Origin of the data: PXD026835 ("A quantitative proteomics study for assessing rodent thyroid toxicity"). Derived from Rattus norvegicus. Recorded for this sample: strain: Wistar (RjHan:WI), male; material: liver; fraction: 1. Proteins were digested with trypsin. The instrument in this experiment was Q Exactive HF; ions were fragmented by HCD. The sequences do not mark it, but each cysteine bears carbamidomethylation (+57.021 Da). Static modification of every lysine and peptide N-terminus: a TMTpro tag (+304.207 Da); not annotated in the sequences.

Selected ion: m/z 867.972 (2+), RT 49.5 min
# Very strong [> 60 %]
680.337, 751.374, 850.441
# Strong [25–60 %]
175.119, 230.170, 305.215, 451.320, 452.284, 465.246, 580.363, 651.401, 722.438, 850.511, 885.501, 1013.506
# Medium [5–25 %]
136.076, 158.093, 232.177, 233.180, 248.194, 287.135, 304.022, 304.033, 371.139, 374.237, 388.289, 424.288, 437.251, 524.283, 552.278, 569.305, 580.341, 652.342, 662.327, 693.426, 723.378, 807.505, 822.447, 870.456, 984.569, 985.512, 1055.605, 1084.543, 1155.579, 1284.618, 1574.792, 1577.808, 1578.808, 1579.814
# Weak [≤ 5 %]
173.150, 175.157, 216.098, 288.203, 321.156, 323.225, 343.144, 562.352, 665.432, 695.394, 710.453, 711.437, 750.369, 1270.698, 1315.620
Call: CSQAVYAAEK
How sure: very strong, 99%
Modifications: only the fixed ones; Monoisotopic mass: 1733.9268 Da; Intensity explained: 65%; Backbone bonds with an ion: 9 of 9; Taxon: Rattus norvegicus; Observed mass: 1733.929 Da; Residues whose order the peaks leave open: none
Ions assigned: b4+ (751.374), b5+ (850.441), b3+ (680.337), y1+ (451.320), b1+ (465.246), whole tag (305.215), b6+ (1013.506), y3+ (651.401), y5+ (885.501), y4+ (722.438), y2+ (580.363), b7+ (1084.543), a3+ (652.342), b2+ (552.278), a5+ (822.447), a4+ (723.378), a1+ (437.251), immonium Y (136.076), y6+ (984.569), y7+ (1055.605), a6+ (985.512), b3-H2O+ (662.327), b8+ (1155.579), b9+ (1284.618), int SQA (287.135), a2+ (524.283), y9+ (1270.698), y2-H2O+ (562.352), int SQ (216.098)